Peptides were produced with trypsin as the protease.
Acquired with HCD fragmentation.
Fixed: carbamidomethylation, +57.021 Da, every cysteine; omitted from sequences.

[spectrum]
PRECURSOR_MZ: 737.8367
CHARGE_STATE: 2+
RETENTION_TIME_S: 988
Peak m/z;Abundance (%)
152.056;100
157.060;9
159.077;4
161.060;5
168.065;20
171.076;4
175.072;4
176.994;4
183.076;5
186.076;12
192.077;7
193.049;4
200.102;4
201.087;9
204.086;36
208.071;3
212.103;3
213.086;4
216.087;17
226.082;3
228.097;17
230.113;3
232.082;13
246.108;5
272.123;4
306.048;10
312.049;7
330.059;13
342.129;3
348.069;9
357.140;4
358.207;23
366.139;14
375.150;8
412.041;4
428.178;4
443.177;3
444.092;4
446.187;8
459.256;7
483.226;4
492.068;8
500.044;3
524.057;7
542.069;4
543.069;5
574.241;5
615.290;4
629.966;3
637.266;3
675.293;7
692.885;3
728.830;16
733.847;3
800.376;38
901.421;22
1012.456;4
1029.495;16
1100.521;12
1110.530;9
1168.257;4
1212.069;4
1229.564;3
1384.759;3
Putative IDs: {"SSAEAQTPEDTPNK": "almost certain, 99%"}
Modified residues: none
Formula: C59H95N17O27
Bond coverage: 8 of 13
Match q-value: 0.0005
Neutral mass: 1473.659 Da
Residues whose order the peaks leave open: P8-D10, P12-K14
Fragment annotation: 157.06 (b2-18), 175.07 (b2), 228.10 (b3-18), 246.11 (b3), 272.12 (internal AEA), 342.13 (internal PED), 357.14 (b4-18), 358.21 (y3), 375.15 (b4), 428.18 (b5-18), 443.18 (internal TPED), 446.19 (b5), 459.26 (y4), 574.24 (b6), 615.29 (y11^2+), 675.29 (b7), 728.83 (precursor-18^2+), 800.38 (y7), 901.42 (y8), 1012.46 (y9-17), 1029.50 (y9), 1100.52 (y10), 1229.56 (y11)